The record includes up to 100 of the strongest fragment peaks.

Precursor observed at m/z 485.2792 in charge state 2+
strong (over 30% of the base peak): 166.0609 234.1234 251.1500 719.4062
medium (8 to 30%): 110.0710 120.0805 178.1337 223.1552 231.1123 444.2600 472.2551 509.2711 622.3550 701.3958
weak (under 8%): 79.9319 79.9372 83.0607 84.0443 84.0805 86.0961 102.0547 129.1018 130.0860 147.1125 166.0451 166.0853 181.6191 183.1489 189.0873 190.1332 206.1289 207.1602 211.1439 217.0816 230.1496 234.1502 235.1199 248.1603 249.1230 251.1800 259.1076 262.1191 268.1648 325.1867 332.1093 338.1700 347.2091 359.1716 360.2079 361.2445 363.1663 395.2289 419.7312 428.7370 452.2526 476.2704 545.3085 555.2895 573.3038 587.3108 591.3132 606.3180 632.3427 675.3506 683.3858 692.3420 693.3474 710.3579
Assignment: LHPLGGFTK
Assignment confidence: 99%
Formula: C46H72N12O11
Backbone bonds with an ion: 8 of 8
Precursor neutral mass: 968.544 Da
Order taken from the database: none
Peak labels: Imm-K-17 (84.08) | Imm-L/I (86.10) | Imm-H (110.07) | Imm-F (120.08) | y1-18 (129.10) | y1-17 (130.09) | y1 (147.11) | internal-PL-28 (183.15) | internal-PL (211.14) | a2 (223.16) | y2-18 (230.15) | internal-FT-18 (231.11) | internal-HP (235.12) | y2 (248.16) | internal-FT (249.12) | b2 (251.15) | internal-GGF (262.12) | internal-PLG (268.16) | internal-PLGG (325.19) | y7(2+) (360.21) | internal-GGFT (363.17) | y3 (395.23) | y8-18(2+) (419.73) | y8(2+) (428.74) | y4 (452.25) | internal-PLGGF (472.26) | prec-18(2+) (476.27) | y5 (509.27) | internal-PLGGFT (573.30) | y6 (622.36) | y7-18 (701.40) | y7 (719.41)

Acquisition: Organism of origin: Arabidopsis thaliana. Conditions of this sample: genotype: DCS1 overexpression (YFP tag); treatment: immunoprecipitation bait DCS1 (YFP tag). Proteins were proteolysed with trypsin. Spectra were acquired by HCD fragmentation; the instrument was Orbitrap Fusion.